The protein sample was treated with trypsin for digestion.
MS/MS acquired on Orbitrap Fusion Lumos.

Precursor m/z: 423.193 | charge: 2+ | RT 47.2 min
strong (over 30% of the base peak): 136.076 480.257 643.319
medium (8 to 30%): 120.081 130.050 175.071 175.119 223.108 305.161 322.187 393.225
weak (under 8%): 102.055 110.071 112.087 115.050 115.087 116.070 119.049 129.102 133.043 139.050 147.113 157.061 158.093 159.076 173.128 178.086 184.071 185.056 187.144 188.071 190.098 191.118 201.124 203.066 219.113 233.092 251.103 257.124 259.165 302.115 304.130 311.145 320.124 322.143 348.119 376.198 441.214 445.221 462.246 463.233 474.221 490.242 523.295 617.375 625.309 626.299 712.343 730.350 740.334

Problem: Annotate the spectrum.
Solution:
175.119  y1 +R
322.187  y2 +F
393.225  y3 +A
480.257  y4 +S
643.319  y5 +Y
730.350  y6 +S
203.066  b2 +DS
158.093  y1-NH3
305.161  y2-NH3
376.198  y3-NH3
462.246  y4-H2O
463.233  y4-NH3
625.309  y5-H2O
626.299  y5-NH3
712.343  y6-H2O
185.056  b2-H2O
348.119  b3-H2O
175.071  a2
159.076  int. SA
191.118  int. AF-CO
219.113  int. AF
223.108  int. SY-CO
233.092  int. SY-H2O
251.103  int. SY
112.087  imm R-NH3
120.081  imm F
136.076  imm Y

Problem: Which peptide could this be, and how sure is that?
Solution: DSYSAFR
Certainty: 99%

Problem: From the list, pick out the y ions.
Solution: y1, y2, y3, y4, y5 and y6.

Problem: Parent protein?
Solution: Succinate dehydrogenase [ubiquinone] iron-sulfur subunit, mitochondrial (g.18383, A0A1B6GN00, Cuerna arida), residues 199 to 205; the same sequence is also encoded elsewhere (other genes: 1).

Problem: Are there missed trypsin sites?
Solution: The peptide contains none.